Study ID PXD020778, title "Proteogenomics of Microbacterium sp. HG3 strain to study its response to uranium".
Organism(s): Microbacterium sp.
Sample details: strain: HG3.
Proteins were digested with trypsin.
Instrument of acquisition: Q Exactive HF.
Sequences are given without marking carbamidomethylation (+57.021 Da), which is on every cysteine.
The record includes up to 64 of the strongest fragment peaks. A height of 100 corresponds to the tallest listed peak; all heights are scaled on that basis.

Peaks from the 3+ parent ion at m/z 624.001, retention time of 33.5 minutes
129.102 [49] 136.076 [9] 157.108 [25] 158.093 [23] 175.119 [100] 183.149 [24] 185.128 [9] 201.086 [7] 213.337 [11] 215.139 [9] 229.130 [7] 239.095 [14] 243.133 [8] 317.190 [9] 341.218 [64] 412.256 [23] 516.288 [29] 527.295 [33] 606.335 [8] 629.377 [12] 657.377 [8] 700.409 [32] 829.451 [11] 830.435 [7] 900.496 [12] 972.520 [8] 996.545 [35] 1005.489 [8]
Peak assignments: 175.12 y1 +R | 317.19 y3 +AA | 516.29 y5 +AQ | 629.38 y6 +L | 700.41 y7 +A | 829.45 y8 +E | 900.50 y9 +A | 527.30 b5 | 157.11 y1-H2O | 158.09 y1-NH3 | 229.13 y2-NH3 | 185.13 internal-LA | 201.09 internal-EA
Putative IDs: {"RLAADRSEAAEALAQAAR": 0.90}
PTMs: none
Chemical formula: C76H132N28O27
Calculated monoisotopic mass: 1868.9817 Da
Intensity explained: 52%
Bonds covered: 8 of 17
Measured neutral mass: 1868.981 Da
Order not shown by the fragments: R1-D5, R6-A9, A14-Q15